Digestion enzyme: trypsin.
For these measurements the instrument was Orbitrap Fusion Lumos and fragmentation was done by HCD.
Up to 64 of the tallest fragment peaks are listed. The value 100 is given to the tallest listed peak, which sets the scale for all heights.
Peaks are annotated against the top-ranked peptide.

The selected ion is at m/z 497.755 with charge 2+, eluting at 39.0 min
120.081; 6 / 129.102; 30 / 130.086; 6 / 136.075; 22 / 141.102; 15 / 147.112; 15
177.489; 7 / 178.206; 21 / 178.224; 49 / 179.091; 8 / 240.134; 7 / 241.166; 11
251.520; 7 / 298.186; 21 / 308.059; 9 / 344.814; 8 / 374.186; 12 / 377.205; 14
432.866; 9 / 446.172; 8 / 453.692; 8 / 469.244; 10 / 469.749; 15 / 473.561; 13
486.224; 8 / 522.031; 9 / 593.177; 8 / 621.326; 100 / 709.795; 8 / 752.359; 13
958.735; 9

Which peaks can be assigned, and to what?
* 147.112 = y1
* 377.205 = y3
* 621.326 = y5
* 752.359 = y6
* 374.186 = b2
* 129.102 = y1-H2O
* 130.086 = y1-NH3
* 120.081 = F immonium

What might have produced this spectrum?
  K[+114.0429]MPFTEK [95%]

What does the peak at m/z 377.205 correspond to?
For m/z 377.205, the assignment is y3: the last 3 residues (TEK), charge 1+.

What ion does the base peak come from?
Assignment for m/z 621.326: y5, i.e. the last 5 residues (PFTEK), charge 1+.

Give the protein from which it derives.
X-ray repair cross-complementing protein 6 (XRCC6, P12956), residues 445 to 451.